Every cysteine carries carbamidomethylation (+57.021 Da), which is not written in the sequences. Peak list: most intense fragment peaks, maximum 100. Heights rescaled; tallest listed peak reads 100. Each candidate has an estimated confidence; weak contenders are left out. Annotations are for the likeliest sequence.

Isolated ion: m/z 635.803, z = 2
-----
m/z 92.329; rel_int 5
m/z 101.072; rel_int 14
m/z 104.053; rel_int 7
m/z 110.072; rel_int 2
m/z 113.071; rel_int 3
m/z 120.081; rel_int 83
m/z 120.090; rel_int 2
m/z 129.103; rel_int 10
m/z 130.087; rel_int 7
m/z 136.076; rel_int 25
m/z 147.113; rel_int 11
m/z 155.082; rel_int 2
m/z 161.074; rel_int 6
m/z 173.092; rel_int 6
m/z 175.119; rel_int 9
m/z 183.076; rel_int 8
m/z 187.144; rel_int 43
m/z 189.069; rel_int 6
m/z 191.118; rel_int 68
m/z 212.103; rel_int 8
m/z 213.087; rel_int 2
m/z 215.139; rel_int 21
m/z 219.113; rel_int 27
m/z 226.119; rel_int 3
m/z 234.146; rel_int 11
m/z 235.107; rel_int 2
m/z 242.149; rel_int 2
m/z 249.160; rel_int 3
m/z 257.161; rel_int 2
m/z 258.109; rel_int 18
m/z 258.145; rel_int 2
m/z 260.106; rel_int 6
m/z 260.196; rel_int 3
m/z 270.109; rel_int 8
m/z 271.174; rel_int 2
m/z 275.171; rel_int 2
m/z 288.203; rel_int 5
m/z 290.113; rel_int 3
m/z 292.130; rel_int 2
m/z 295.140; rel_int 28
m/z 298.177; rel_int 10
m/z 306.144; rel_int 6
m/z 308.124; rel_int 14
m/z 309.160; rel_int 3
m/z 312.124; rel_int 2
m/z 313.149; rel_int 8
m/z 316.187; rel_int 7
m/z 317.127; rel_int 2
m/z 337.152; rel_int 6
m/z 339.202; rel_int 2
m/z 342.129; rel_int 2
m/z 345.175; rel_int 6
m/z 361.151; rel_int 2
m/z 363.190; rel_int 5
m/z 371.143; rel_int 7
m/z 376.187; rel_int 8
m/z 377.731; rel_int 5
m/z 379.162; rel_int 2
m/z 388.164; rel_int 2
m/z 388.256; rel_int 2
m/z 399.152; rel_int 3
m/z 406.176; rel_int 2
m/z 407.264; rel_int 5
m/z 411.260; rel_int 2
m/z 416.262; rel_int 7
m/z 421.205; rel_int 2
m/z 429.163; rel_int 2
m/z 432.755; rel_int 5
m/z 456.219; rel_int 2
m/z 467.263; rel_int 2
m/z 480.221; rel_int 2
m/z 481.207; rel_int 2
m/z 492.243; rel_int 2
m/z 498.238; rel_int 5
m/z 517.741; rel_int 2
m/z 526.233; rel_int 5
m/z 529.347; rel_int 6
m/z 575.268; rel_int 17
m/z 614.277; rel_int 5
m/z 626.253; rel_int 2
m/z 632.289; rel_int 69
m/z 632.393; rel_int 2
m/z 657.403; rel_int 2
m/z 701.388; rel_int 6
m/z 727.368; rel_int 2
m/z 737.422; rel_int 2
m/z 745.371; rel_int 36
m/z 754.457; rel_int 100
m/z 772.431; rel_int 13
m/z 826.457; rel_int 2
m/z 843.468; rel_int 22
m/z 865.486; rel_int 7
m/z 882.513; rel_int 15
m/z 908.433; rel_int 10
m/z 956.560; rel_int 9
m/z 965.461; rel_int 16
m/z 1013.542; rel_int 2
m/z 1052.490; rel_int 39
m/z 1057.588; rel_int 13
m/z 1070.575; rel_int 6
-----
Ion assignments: y1 at 147.113 | y2 at 234.146 | y3 at 363.190 | y5 at 575.268 | y6 at 632.289 | y7 at 745.371 | y9 at 965.461 | y10 at 1052.490 | b2 at 219.113 | b3 at 306.144 | b5 at 526.233 | b9 at 908.433 | y1-H2O at 129.103 | y1-NH3 at 130.087 | y3-H2O at 345.175 | y6-H2O at 614.277 | y7-H2O at 727.368 | y10-H2O^2 at 517.741 | a2 at 191.118 | a5 at 498.238 | int. GP at 155.082 | int. PD at 213.087 | int. FS at 235.107 | int. GPD at 270.109 | int. SGY-H2O at 290.113 | int. FSG at 292.130 | int. SGY at 308.124 | int. PDE at 342.129 | int. GPDE at 399.152 | int. PDES at 429.163 | immonium F at 120.081 | immonium Y at 136.076
Match: AFSGYLGPDESK [99%]
Explained intensity: 49%; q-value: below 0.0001; From protein: S-formylglutathione hydrolase (Esd, Q9R0P3); Organism: Mus musculus; Neutral mass: 1269.591 Da
Looks chimeric with: TLTLAANQALQK (2+, m/z 636.37): b2 at 215.139 | y2 at 275.171 | b3 at 316.187 | y3 at 388.256 | y7 at 772.431 | y8 at 843.468 | y9 at 956.560

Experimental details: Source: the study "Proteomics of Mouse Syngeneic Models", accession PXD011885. The sample analysed here came from Mus musculus. Conditions of this sample: strain: LLCsr; tumor type: lung cancer; extract: membrane-enriched fraction. The protease here was trypsin. Instrument = Q Exactive; fragmentation = HCD.